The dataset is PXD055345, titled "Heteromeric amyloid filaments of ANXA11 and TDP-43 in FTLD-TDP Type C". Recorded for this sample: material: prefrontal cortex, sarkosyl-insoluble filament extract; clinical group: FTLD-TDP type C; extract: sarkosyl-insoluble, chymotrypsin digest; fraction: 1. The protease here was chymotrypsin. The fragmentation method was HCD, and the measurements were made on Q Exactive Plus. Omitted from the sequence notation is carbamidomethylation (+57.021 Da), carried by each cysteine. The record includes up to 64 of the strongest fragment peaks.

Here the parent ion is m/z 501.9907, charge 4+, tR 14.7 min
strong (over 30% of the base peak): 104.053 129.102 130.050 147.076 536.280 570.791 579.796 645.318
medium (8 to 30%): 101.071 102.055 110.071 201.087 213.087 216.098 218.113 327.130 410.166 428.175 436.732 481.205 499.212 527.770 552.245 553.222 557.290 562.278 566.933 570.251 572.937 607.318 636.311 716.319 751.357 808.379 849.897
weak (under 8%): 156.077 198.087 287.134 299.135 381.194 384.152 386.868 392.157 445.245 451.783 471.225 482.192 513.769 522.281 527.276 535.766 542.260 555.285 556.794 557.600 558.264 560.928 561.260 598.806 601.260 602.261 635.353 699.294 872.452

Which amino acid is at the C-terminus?
Q (glutamine).

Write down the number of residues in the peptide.
The peptide has 18 residues.

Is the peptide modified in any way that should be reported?
No modifications to list.

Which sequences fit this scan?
{"KKERNTDQASMPDNTAAQ": "secure, 99%"}

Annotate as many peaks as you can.
  101.07 imm Q
  102.06 imm E
  104.05 imm M
  129.10 b2 2+
  130.05 y1-NH3
  147.08 y1
  198.09 int NT-H2O
  201.09 y2-NH3
  213.09 int PD
  216.10 int NT
  218.11 y2
  287.13 int QAS
  327.13 int PDN
  386.87 b10 3+
  428.18 int PDNT
  436.73 b7 2+
  499.21 int PDNTA
  527.28 b9-H2O 2+
  527.77 b9-NH3 2+
  536.28 b9 2+
  570.25 int PDNTAA
  570.79 b10-H2O 2+
  572.94 b15 3+
  579.80 b10 2+
  601.26 y6-H2O
  636.31 b11-H2O 2+
  645.32 b11 2+
  699.29 y7-NH3
  716.32 y7
  751.36 b13 2+
  808.38 b14 2+
  849.90 b15-H2O 2+
  872.45 b7

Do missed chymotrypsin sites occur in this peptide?
It has none.

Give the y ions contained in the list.
y1, y2 and y7.

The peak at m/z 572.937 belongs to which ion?
Ion: b15 3+. m/z: 572.937. Corresponds to the first 15 residues (KKERNTDQASMPDNT), charge 3+.